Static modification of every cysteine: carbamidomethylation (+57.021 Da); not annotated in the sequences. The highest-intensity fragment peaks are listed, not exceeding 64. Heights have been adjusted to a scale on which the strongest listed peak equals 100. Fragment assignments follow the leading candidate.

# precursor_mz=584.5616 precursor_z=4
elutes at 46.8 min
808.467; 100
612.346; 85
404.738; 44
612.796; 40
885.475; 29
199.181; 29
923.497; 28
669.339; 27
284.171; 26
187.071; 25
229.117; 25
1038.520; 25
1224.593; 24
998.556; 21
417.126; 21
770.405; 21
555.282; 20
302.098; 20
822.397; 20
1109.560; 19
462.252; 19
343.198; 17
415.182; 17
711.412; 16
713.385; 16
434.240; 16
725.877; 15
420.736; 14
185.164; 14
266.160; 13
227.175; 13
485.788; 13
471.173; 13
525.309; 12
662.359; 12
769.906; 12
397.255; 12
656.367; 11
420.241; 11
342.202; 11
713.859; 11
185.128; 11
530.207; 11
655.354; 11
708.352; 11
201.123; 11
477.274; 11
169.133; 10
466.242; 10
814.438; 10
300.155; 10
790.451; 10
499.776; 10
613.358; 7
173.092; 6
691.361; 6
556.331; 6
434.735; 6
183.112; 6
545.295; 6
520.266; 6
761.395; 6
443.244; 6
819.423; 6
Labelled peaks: y2 (284.171); y3 (397.255); y4 (525.309); y5 (612.346); y6 (711.412); y7 (808.467); y7^2 (404.738); y8 (923.497); y8^2 (462.252); y9 (1038.520); y10 (1109.560); y10^2 (555.282); y11 (1224.593); y11^2 (612.796); y12^2 (669.339); y13^2 (725.877); y14^2 (761.395); b3 (343.198); b5 (713.385); b6 (814.438); b7 (885.475); b7^2 (443.244); b8 (998.556); b8^2 (499.776); b9^2 (556.331); y2-H2O (266.160); y7-H2O (790.451); b7-H2O^2 (434.240); b7-NH3^2 (434.735); internal TA (173.092); internal AL (185.128); internal DA (187.071); internal LL-CO (199.181); internal LD-CO (201.123); internal LL (227.175); internal LD (229.117); internal LDA (300.155); internal DAD (302.098); internal LLD (342.202); internal LDAD (415.182); internal DADD (417.126); internal SQLH (466.242); internal PVSQLH (662.359)
Best hit: KVDK(+114.04)QTALLDADDPVSQLHK
ID confidence: 0.80
Close rivals: K(+114.04)VDKQTALLDADDPVSQLHK, 0.15
The doubt is over which residue is modified.
Neutral mass: 2334.217 Da

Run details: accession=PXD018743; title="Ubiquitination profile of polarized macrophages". Taxonomy: Mus musculus. Digestion of the proteins employed trypsin. Mass spectrometer Q Exactive, fragmentation HCD.